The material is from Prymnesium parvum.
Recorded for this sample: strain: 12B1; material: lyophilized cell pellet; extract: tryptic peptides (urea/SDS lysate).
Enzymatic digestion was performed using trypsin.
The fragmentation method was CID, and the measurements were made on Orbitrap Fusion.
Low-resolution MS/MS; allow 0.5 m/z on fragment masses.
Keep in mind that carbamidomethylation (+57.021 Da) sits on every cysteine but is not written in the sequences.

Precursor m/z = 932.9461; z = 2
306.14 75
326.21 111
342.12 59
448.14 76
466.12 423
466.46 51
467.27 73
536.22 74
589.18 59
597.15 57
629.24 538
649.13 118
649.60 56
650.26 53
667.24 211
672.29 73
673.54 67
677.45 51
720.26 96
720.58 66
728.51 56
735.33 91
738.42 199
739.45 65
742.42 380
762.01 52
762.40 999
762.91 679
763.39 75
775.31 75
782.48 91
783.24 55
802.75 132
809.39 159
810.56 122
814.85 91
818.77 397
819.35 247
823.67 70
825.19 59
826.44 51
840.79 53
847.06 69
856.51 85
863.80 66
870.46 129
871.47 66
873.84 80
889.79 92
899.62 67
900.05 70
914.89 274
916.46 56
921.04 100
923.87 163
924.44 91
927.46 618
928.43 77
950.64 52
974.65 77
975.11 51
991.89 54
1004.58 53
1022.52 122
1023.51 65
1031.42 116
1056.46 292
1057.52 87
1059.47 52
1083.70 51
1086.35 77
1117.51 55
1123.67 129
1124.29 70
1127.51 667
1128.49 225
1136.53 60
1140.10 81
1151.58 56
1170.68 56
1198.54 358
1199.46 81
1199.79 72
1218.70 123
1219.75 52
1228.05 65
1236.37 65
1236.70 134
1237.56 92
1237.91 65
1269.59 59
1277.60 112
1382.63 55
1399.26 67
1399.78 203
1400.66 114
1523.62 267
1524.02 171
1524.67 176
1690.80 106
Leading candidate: EVLPDLAAEGQLYCMR
How sure: almost certain, 99%
Modifications: only the fixed ones; Calculated monoisotopic mass: 1863.8859 Da; Precursor mass error: -4.4 ppm; Matched intensity: 57%; Cleavages seen: 12 of 15; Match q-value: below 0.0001; From protein: mannose-1-phosphate guanylyltransferase (AB1Y20_022361, A0AB34JHQ4); Neutral mass: 1863.878 Da; Residues whose order the peaks leave open: E1-V2, P4-L6
Ion assignments: 762.40 (y13^2+), 1127.51 (y9), 927.46 (y7), 629.24 (y4), 466.12 (y3), 818.77 (y14^2+), 742.42 (y5), 1198.54 (y10), 1056.46 (y8), 1523.62 (y13), 1128.49 (y9 isotope), 667.24 (b6), 1399.78 (b13), 738.42 (b7), 923.87 (precursor-H2O^2+), 809.39 (b8), 1236.70 (b12), 870.46 (y6), 1123.67 (b11), 1218.70 (b12-H2O), 1400.66 (b13 isotope), 1690.80 (b15), 720.26 (b7-H2O), 1237.56 (b12 isotope), 1057.52 (y8 isotope), 1199.46 (y10 isotope), 928.43 (y7 isotope), 448.14 (y3-H2O), 306.14 (y2), 536.22 (b5-H2O), 871.47 (y6 isotope), 739.45 (b7 isotope), 342.12 (b3), 1382.63 (b13-NH3)